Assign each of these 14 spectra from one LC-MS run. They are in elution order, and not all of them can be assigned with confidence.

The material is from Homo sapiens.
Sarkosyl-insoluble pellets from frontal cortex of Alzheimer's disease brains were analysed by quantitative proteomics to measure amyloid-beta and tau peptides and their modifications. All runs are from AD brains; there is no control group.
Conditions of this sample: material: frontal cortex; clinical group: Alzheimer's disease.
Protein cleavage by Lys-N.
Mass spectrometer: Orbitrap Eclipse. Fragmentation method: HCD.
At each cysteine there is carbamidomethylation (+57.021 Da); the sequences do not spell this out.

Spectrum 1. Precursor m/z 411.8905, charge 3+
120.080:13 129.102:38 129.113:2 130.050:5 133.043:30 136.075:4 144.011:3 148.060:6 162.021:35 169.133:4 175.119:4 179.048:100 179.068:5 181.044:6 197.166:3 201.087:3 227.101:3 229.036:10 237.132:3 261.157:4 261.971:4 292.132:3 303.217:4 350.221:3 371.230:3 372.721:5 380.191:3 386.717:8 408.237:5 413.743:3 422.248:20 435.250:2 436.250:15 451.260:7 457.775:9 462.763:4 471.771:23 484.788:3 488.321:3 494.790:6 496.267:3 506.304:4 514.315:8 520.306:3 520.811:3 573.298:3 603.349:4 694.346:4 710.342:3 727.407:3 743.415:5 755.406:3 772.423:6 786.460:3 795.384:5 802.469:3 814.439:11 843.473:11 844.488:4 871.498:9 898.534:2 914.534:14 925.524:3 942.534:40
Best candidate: KSLSREAVAIC
Confidence: strong
Error: -4.1 ppm
Intensity explained: 45%
Precursor neutral mass: 1232.650 Da
Explained peaks: 129.113 (R immonium) | 133.043 (C(cam) immonium) | 179.048 (y1) | 292.132 (y2) | 386.717 (b7(2+)) | 436.250 (b8(2+)) | 462.763 (b9-18(2+)) | 471.771 (b9(2+)) | 755.406 (b7-17) | 772.423 (b7) | 871.498 (b8) | 914.534 (a9) | 942.534 (b9)

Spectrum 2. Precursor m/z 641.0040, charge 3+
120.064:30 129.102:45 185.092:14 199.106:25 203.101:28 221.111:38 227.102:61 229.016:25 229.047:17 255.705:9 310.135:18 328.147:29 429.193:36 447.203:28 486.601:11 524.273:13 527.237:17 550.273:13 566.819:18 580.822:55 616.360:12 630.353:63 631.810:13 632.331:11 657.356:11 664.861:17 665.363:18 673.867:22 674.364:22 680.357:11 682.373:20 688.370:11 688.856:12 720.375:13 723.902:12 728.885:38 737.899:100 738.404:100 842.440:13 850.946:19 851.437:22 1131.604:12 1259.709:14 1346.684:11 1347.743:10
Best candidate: KPGEDLKHAALVSQPETT
Confidence: strong
Error: -2.6 ppm
Intensity explained: 72%
Precursor neutral mass: 1919.990 Da
Explained peaks: 120.064 (y1) | 199.106 (internal PE-28) | 203.101 (y2-18) | 221.111 (y2) | 227.102 (internal PE) | 310.135 (internal PET-18) | 328.147 (internal PET) | 429.193 (y4-18) | 447.203 (y4) | 524.273 (b10(2+)) | 527.237 (b5) | 580.822 (b11(2+)) | 630.353 (b12(2+)) | 632.331 (y12-18(2+)) | 664.861 (b13-18(2+)) | 665.363 (b13-17(2+)) | 673.867 (b13(2+)) | 674.364 (b13(2+) iso1) | 728.885 (b14-18(2+)) | 737.899 (b14(2+)) | 738.404 (b14(2+) iso1) | 842.440 (b16-17(2+)) | 850.946 (b16(2+)) | 1259.709 (b12)

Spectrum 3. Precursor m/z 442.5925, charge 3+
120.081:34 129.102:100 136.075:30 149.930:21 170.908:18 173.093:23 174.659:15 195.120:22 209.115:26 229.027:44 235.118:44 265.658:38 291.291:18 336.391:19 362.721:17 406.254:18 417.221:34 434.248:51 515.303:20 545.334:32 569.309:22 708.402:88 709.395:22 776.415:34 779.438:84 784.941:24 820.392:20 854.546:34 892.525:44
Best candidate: KAPHLAYLRTGV
Confidence: strong
Error: -4.4 ppm
Intensity explained: 51%
Precursor neutral mass: 1324.756 Da
Explained peaks: 136.075 (Y immonium) | 209.115 (b4-17(2+)) | 235.118 (internal PH) | 265.658 (b5-17(2+)) | 406.254 (a4) | 417.221 (b4-17) | 434.248 (b4) | 515.303 (y9(2+)) | 545.334 (y5) | 708.402 (y6) | 779.438 (y7) | 892.525 (y8)

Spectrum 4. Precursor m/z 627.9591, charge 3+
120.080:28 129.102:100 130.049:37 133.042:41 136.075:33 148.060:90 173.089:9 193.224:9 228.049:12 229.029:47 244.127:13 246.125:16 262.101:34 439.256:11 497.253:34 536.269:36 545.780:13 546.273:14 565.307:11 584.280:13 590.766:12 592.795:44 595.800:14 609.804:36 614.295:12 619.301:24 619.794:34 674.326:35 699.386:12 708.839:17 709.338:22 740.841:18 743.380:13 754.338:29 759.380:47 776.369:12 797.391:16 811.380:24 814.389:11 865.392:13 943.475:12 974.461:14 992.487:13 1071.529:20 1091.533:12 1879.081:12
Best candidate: KEASRSSPVEFECINE
Confidence: strong
Error: -1.0 ppm
Intensity explained: 34%
Precursor neutral mass: 1880.855 Da
Explained peaks: 120.080 (F immonium) | 130.049 (y1-18) | 133.042 (C(cam) immonium) | 148.060 (y1) | 262.101 (y2) | 536.269 (b10(2+)) | 609.804 (b11(2+)) | 674.326 (b12(2+)) | 754.338 (b13(2+)) | 1071.529 (b10)

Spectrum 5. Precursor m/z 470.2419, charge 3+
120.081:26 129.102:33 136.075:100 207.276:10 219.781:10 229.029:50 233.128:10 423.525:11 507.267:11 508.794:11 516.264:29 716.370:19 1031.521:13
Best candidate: KKMDVGGLSDPYV
Confidence: strong
Error: -2.1 ppm
Intensity explained: 61%
Precursor neutral mass: 1407.704 Da
Explained peaks: 129.102 (b2(2+)) | 136.075 (Y immonium) | 507.267 (b10-18(2+)) | 516.264 (b10(2+)) | 716.370 (b7) | 1031.521 (b10)

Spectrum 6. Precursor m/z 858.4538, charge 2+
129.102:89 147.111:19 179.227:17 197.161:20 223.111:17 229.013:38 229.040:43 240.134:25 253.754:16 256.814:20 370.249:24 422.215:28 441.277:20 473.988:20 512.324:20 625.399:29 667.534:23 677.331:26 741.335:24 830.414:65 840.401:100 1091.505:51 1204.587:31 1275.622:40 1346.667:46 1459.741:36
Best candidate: KQLAALTLEDEEEVK
Confidence: strong
Error: -3.4 ppm
Intensity explained: 48%
Precursor neutral mass: 1714.893 Da
Explained peaks: 129.102 (y1-18) | 147.111 (y1) | 240.134 (b2-17) | 370.249 (b3) | 441.277 (b4) | 512.324 (b5) | 625.399 (b6) | 1091.505 (y9) | 1204.587 (y10) | 1275.622 (y11) | 1346.667 (y12) | 1459.741 (y13)

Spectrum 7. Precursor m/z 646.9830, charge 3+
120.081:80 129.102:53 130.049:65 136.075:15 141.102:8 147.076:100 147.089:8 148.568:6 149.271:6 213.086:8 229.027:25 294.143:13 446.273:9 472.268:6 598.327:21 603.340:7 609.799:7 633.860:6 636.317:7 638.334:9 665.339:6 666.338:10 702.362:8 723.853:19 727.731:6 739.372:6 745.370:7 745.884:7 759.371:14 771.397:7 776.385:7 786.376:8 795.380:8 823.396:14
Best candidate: KGFIKDCPSGQLDAAGFQ
Confidence: strong
Error: -1.7 ppm
Intensity explained: 58%
Precursor neutral mass: 1937.927 Da
Explained peaks: 120.081 (F immonium) | 130.049 (y1-17) | 147.076 (y1) | 294.143 (y2) | 446.273 (b4) | 609.799 (b11(2+)) | 666.338 (b12(2+)) | 723.853 (b13(2+)) | 759.371 (b14(2+)) | 786.376 (b15-17(2+)) | 823.396 (b16(2+))

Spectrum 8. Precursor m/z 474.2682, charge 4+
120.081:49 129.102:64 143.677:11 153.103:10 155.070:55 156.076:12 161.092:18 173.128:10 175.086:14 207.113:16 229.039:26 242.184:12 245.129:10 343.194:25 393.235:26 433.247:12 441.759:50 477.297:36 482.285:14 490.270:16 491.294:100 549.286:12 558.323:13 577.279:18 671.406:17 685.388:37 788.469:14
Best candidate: KSRLQTAPVPMPDLKNV
Confidence: strong
Error: -3.6 ppm
Intensity explained: 38%
Precursor neutral mass: 1893.044 Da
Explained peaks: 343.194 (y6(2+)) | 393.235 (b7(2+)) | 433.247 (b8-17(2+)) | 441.759 (b8(2+)) | 482.285 (b9-18(2+)) | 491.294 (b9(2+)) | 685.388 (y6)

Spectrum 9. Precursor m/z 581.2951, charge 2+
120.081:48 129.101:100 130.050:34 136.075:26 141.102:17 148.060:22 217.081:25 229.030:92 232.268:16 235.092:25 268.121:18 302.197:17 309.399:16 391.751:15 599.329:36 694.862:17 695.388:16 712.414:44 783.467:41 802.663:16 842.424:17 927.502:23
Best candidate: KGWNILTNSE
Confidence: strong
Error: -6.0 ppm
Intensity explained: 33%
Precursor neutral mass: 1160.576 Da
Explained peaks: 130.050 (y1-18) | 148.060 (y1) | 217.081 (y2-18) | 235.092 (y2) | 599.329 (b5) | 695.388 (b6-17) | 712.414 (b6) | 927.502 (b8)

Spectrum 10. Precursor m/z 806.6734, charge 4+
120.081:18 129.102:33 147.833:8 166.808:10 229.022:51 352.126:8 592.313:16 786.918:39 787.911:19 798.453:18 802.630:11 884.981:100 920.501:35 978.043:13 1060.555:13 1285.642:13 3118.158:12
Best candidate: KLSDALAVEDDQVAPVPLNVVETSSSVRER
Confidence: weak
Precursor neutral mass: 3222.664 Da
Explained peaks: 786.918 (y14(2+)) | 884.981 (y16(2+)) | 920.501 (y17(2+)) | 1285.642 (b12)

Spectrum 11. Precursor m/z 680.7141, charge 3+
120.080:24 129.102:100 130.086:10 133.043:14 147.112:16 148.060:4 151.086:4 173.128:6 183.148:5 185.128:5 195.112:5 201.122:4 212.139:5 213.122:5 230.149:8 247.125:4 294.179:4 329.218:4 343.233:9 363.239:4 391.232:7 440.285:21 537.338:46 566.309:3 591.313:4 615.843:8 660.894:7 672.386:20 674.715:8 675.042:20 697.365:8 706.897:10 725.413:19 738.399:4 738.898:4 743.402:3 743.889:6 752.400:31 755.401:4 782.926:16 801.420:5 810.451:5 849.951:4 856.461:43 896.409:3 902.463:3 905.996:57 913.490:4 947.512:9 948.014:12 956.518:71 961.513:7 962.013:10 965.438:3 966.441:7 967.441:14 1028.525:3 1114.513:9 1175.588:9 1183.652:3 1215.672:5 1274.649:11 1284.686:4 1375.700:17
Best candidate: KTVFDEAIRAVLCPPPVK
Confidence: very strong
Error: -1.6 ppm
Intensity explained: 80%
Precursor neutral mass: 2039.120 Da
Explained peaks: 120.080 (F immonium) | 129.102 (y1-18) | 130.086 (y1-17) | 133.043 (C(cam) immonium) | 147.112 (y1) | 173.128 (internal TV-28) | 185.128 (internal AI) | 195.112 (internal PP) | 201.122 (internal TV) | 212.139 (b2-18) | 213.122 (b2-17) | 230.149 (b2) | 294.179 (internal PPV) | 329.218 (b3) | 343.233 (y3) | 391.232 (internal PPPV) | 440.285 (y4) | 537.338 (y5) | 566.309 (b10(2+)) | 591.313 (b5) | 615.843 (b11(2+)) | 660.894 (y12(2+)) | 672.386 (b12(2+)) | 674.715 (precursor-18(3+)) | 675.042 (precursor-17(3+)) | 697.365 (y6) | 725.413 (y13(2+)) | 743.402 (b13-18(2+)) | 743.889 (b13-17(2+)) | 752.400 (b13(2+)) | 782.926 (y14(2+)) | 810.451 (y7) | 856.461 (y15(2+)) | 905.996 (y16(2+)) | 947.512 (b17(2+)) | 948.014 (y17-17(2+)) | 956.518 (y17(2+))

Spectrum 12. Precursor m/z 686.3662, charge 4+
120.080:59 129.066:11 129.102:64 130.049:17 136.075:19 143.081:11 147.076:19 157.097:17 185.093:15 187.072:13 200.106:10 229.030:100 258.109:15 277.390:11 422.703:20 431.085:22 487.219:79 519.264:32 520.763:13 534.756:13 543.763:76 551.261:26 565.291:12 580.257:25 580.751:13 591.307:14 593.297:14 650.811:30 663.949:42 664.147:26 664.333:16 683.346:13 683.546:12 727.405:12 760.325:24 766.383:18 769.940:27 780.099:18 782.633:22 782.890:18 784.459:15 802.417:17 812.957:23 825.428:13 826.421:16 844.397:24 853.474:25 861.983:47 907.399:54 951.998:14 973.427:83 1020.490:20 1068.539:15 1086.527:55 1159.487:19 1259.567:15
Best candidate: KEGCEVGFIPSPVKLDSLRLLQEQ
Confidence: weak
Precursor neutral mass: 2741.436 Da
Explained peaks: 120.080 (F immonium) | 129.066 (y1-18) | 130.049 (y1-17) | 147.076 (y1) | 258.109 (y2-18) | 760.325 (b7) | 769.940 (y13(2+)) | 853.474 (y15-17(2+)) | 861.983 (y15(2+)) | 907.399 (b8) | 1020.490 (b9)

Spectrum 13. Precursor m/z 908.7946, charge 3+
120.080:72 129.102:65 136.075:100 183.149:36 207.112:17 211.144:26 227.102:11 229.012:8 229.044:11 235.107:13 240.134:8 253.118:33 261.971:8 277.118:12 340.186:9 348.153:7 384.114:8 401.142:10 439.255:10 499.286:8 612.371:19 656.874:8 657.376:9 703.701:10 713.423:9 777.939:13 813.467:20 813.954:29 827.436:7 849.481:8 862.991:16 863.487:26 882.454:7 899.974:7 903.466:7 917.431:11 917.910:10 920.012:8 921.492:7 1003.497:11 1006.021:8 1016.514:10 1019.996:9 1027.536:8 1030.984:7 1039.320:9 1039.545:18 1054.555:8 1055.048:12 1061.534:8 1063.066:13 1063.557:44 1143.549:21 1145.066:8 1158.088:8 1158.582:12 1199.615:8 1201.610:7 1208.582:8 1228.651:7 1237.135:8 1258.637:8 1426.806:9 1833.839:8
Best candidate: KQEIIKTTEQLIEAVNNGDFEAYA
Confidence: strong
Error: -1.3 ppm
Intensity explained: 40%
Precursor neutral mass: 2723.362 Da
Explained peaks: 120.080 (b2-18(2+)) | 136.075 (Y immonium) | 235.107 (y2-18) | 240.134 (b2-17) | 253.118 (y2) | 348.153 (internal FEA) | 401.142 (internal NNGD) | 499.286 (b4) | 612.371 (b5) | 656.874 (b11(2+)) | 657.376 (b11(2+) iso1) | 713.423 (b12(2+)) | 777.939 (b13(2+)) | 862.991 (b15(2+)) | 863.487 (b15(2+) iso1) | 920.012 (b16(2+)) | 1054.555 (b19-17(2+)) | 1055.048 (b19-17(2+) iso1) | 1063.066 (b19(2+))

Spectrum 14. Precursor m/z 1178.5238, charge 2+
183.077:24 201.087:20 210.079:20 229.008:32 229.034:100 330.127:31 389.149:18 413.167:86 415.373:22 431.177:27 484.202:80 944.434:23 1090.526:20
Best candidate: [+42.0106]-SAETASGPTEDQVEILEYNFN
Confidence: weak
Precursor neutral mass: 2355.033 Da
Explained peaks: 183.077 (b2-18) | 201.087 (b2) | 330.127 (b3) | 413.167 (b4-18) | 431.177 (b4) | 484.202 (b5-18)